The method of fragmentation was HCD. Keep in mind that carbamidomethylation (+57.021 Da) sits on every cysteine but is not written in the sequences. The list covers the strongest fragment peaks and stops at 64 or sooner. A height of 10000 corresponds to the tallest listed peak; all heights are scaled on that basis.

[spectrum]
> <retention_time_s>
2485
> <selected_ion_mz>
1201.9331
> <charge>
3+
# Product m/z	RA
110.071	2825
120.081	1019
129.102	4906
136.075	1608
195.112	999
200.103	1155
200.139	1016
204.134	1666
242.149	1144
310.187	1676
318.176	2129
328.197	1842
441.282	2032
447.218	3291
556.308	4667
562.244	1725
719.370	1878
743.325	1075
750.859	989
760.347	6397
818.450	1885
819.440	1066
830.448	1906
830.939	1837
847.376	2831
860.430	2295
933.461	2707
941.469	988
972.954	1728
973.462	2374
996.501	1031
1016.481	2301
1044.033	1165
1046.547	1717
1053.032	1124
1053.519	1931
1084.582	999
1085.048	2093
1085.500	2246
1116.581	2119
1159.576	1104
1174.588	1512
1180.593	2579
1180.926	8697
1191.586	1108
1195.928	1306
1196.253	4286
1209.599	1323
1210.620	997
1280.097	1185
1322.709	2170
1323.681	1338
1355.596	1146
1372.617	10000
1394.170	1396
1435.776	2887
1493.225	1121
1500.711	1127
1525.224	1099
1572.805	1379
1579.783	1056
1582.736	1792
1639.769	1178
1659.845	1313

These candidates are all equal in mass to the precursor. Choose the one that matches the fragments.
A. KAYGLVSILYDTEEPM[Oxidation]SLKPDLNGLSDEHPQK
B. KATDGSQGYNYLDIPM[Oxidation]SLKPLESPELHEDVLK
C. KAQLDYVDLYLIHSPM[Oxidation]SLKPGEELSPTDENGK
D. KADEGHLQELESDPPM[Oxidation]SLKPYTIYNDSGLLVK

Option C: KAQLDYVDLYLIHSPM[Oxidation]SLKPGEELSPTDENGK. b and y ions with a match: 1 for A, 1 for B, 25 for C and 2 for D.

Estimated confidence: confident
Annotation:
m/z 110.071: imm. H
m/z 129.102: y1-18
m/z 136.075: imm. Y
m/z 200.103: int(AQ)
m/z 200.139: b2
m/z 204.134: y2
m/z 242.149: int(QL)
m/z 310.187: b3-18
m/z 318.176: y3
m/z 328.197: b3
m/z 441.282: b4
m/z 447.218: y4
m/z 556.308: b5
m/z 562.244: y5
m/z 719.370: b6
m/z 743.325: y7-17
m/z 750.859: y14(2+)
m/z 760.347: y7
m/z 818.450: b7
m/z 830.448: b14(2+)
m/z 847.376: y8
m/z 933.461: b8
m/z 972.954: y18(2+)
m/z 973.462: y18(2+) iso1
m/z 1016.481: y19(2+)
m/z 1044.033: b18-17(2+)
m/z 1046.547: b9
m/z 1116.581: b19(2+)
m/z 1180.593: p-64(3+)
m/z 1180.926: p-64(3+) iso1
m/z 1191.586: b10-18
m/z 1195.928: p-18(3+)
m/z 1196.253: p-17(3+)
m/z 1209.599: b10
m/z 1322.709: b11
m/z 1355.596: y13-17
m/z 1372.617: y13
m/z 1435.776: b12
m/z 1500.711: y14
m/z 1659.845: b14